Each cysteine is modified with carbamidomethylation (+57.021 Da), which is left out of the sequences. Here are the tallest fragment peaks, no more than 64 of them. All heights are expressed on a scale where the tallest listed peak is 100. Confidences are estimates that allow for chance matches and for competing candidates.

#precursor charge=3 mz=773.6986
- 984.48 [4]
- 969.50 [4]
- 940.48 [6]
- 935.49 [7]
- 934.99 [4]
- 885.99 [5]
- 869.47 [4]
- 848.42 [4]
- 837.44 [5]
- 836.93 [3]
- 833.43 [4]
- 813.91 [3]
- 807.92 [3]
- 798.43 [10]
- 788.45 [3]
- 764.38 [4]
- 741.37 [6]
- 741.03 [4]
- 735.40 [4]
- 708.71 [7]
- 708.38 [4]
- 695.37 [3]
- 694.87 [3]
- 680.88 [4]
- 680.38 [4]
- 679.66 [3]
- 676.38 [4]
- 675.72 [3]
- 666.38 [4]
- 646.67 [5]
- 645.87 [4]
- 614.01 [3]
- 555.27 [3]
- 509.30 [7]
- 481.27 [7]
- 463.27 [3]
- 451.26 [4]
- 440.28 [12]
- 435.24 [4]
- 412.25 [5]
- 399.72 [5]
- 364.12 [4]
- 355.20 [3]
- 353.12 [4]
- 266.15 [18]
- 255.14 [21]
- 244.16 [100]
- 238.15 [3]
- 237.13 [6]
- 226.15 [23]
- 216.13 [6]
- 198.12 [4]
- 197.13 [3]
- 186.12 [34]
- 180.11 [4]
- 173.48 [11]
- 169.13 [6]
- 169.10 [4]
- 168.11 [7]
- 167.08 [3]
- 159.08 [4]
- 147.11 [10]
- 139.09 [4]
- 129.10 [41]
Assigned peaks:
147.11,y1
244.16,y2
837.44,y9
186.12,b2
129.10,y1-18
226.15,y2-18
168.11,b2-18
169.10,b2-17
Candidate peptides:
- KGDTGEDGYPGGPGPPGPIGDPGPK (prob. 50%)
Measured neutral mass: 2318.074 Da

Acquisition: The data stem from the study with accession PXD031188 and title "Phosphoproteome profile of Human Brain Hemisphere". The sample originates from Homo sapiens. Sample conditions: material: brain, frontal cortex; hemisphere: left; extract: TiO2 phosphopeptide enrichment. The peptides result from digestion with trypsin. Spectra were acquired by HCD fragmentation; the instrument was Orbitrap Fusion.